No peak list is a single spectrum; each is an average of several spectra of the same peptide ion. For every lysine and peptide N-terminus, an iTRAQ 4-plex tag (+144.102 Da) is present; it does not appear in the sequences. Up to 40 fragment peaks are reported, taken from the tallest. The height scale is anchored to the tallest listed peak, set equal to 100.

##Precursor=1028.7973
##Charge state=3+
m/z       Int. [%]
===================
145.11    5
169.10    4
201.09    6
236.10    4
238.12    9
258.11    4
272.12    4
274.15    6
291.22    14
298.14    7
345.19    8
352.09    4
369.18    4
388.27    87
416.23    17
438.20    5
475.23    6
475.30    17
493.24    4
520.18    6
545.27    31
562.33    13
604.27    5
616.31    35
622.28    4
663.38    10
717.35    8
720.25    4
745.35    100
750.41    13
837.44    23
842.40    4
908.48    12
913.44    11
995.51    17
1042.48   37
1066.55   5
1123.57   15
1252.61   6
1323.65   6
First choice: EAAEAEPAEPSS[Phospho]PAAEAEGASASSTSSPK
Assignment confidence: 80%
Other possibilities: EAAEAEPAEPS[Phospho]SPAAEAEGASASSTSSPK - 15%
These differ only in where the modification sits.
Protein match: Myristoylated alanine-rich C-kinase substrate (Marcks, P26645); Residues: 102-130
Ion assignments, assuming the first: 145.11 -> cleaved tag; 169.10 -> int(PA); 201.09 -> int(AE); 258.11 -> int(AEG); 272.12 -> int(AAE); 274.15 -> b1; 291.22 -> y1; 298.14 -> int(AEP); 345.19 -> b2; 352.09 -> int(PSS[Phospho]); 369.18 -> int(AEPA); 388.27 -> y2; 416.23 -> b3; 475.30 -> y3; 520.18 -> int(PSS[Phospho]PA); 545.27 -> b4; 562.33 -> y4; 616.31 -> b5; 663.38 -> y5; 717.35 -> a6; 745.35 -> b6; 750.41 -> y6; 837.44 -> y7; 842.40 -> b7; 908.48 -> y8; 913.44 -> b8; 995.51 -> y9; 1042.48 -> b9; 1066.55 -> y10; 1123.57 -> y11; 1252.61 -> y12; 1323.65 -> y13

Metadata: The sample is from Mus musculus. Dissociation method: HCD.